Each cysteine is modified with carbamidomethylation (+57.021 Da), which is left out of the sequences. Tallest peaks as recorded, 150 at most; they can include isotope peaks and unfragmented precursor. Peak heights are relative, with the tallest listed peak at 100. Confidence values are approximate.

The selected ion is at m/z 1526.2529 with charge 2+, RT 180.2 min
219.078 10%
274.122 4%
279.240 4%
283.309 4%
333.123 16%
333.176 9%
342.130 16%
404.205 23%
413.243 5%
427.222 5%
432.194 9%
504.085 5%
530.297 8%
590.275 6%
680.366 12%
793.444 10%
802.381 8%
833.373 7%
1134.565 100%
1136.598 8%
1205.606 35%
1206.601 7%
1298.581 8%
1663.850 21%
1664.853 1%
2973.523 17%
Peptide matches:
1) AM[+15.9949]NVLNNNETLGTPFTLAPEDIYLAGEK	fairly high, 90%
Chemical formula: C134H211N33O46S | Calculated monoisotopic mass: 3050.4907 Da | Precursor error: +0.2 ppm | Share of listed intensity explained: 71% | Neutral mass: 3050.491 Da | Residues whose order the peaks leave open: A1-M2, L5-T13, P14-L17, P19-D21, Y23-A25, G26-K28
Labelled peaks:
ion	m/z
b2	219.078
b3	333.123
y3	333.176
internal-PED	342.130
b4	432.194
internal-PFTLA	530.297
y6	680.366
y7	793.444
y10	1134.565
y11	1205.606
y11 isotope	1206.601
y15	1663.850
y15 isotope	1664.853

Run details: The sample under study is from Schistosoma mansoni. Sample conditions: material: male head; time: adult, 45 days after mouse infection; sex: male. Digestion was done with trypsin.